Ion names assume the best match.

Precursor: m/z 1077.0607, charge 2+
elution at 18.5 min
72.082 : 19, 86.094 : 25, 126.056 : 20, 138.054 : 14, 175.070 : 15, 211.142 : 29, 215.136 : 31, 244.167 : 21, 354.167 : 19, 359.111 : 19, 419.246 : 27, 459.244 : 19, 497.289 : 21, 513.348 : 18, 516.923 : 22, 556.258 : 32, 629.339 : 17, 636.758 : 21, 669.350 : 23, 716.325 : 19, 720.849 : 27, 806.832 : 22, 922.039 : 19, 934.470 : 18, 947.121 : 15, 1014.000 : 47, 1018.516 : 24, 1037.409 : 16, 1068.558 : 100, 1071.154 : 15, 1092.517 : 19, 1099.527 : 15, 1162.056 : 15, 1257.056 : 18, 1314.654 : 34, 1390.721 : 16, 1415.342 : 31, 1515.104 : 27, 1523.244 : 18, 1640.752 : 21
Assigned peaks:
513.348	y4
556.258	b4
669.350	b5 +L
1640.752	b13
1068.558	precursor-NH3 2+
86.094	Imm-L/I
Top hit: HRFDLPQIEYPEDKLPR
Chance of being right: 60%
Not ruled out: none close

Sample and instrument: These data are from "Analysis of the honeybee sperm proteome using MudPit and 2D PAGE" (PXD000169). The specimen is from Apis mellifera. The study catalogues the proteins of honeybee sperm. Sperm was separated from seminal fluid of pooled ejaculates from sexually mature males and analysed by 2D PAGE with LC-MS of spots and by gel-free MudPIT. Semen from mature males pooled, sperm pelleted by repeated centrifugation in Hayes solution; trypsin digestion; MudPIT: strong cation exchange then C18 reverse-phase HPLC on Agilent QTOF; 2D PAGE spots on C18 with Agilent ion trap. The sample: material: sperm; time: adult male, 2-3 weeks after emergence; method: MudPIT, strong cation exchange then C18, Agilent QTOF. The proteins had been digested by trypsin.